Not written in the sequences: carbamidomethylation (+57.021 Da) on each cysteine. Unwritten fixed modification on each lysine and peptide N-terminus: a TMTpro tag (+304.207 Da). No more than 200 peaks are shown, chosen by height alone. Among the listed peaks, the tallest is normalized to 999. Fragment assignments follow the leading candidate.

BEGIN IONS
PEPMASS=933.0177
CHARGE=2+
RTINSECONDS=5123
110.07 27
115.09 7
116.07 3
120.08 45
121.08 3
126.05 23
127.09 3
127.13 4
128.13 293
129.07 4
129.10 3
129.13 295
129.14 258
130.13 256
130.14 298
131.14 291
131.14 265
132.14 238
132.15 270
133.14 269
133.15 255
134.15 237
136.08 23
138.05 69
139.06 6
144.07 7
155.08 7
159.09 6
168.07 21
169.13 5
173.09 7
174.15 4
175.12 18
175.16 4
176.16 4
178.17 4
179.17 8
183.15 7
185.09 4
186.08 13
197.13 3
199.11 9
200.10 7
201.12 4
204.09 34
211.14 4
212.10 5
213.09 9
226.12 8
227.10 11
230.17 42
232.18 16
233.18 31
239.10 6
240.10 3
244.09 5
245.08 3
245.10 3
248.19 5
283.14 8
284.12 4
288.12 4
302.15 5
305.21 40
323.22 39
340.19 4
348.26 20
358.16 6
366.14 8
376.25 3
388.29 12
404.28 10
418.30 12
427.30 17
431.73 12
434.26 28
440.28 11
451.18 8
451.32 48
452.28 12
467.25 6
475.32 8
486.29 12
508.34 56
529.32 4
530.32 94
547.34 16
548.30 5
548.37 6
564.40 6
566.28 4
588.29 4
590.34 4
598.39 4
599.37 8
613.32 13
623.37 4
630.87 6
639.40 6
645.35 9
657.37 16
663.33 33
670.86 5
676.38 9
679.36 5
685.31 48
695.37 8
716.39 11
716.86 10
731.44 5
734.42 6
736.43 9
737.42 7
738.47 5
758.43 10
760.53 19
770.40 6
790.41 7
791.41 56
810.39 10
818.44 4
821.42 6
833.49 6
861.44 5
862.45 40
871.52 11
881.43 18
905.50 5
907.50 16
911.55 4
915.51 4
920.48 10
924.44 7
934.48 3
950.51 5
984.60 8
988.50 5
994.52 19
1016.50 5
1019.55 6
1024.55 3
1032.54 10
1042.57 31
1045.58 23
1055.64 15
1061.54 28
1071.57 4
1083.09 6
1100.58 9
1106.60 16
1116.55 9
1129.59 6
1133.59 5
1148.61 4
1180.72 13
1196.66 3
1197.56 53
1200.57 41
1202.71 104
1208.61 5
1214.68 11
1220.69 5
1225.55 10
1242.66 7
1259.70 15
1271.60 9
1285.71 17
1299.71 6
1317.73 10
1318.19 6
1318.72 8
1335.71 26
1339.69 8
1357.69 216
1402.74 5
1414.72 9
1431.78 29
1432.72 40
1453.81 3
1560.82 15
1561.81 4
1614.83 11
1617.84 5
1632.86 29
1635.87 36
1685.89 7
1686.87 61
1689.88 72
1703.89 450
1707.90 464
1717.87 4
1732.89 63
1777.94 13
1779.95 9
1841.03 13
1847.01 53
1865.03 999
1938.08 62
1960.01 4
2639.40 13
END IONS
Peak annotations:
  120.08 immonium F
  121.08 immonium F M+1
  127.13 reporter
  128.13 reporter
  129.13 reporter
  129.14 reporter
  130.13 reporter
  130.14 reporter
  131.14 reporter
  131.14 reporter
  132.14 reporter
  132.15 reporter
  133.14 reporter
  133.15 reporter
  134.15 reporter
  305.21 cleaved tag
  434.26 b1
  451.32 y1
  508.34 y2
  548.30 b2
  645.35 y3
  663.33 b3
  716.39 y10++
  758.43 y4
  810.39 b4
  871.52 y5
  881.43 b5
  984.60 y6
  994.52 b6
  1055.64 y7
  1202.71 y8
  1220.69 b8
  1299.71 y9-H2O
  1317.73 y9
  1339.69 b9-H2O
  1357.69 b9
  1414.72 b10
  1431.78 y10
  1865.03 precursor
First choice: ENDFALIIDGK + a sodium ion in place of a proton (+21.982 Da) (site open)
Reliability: 90%
Source protein: Phospholipid-transporting ATPase (Atp8a1, A6JDA0) | Protein's organism: Rattus norvegicus

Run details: Derived from Rattus norvegicus. Conditions of this sample: material: hippocampus; time: aged (70 weeks old at start); tmt mix: ethanol gavage and water gavage rats; fraction: 23. For digestion, trypsin was used. For these measurements the instrument was Q Exactive HF.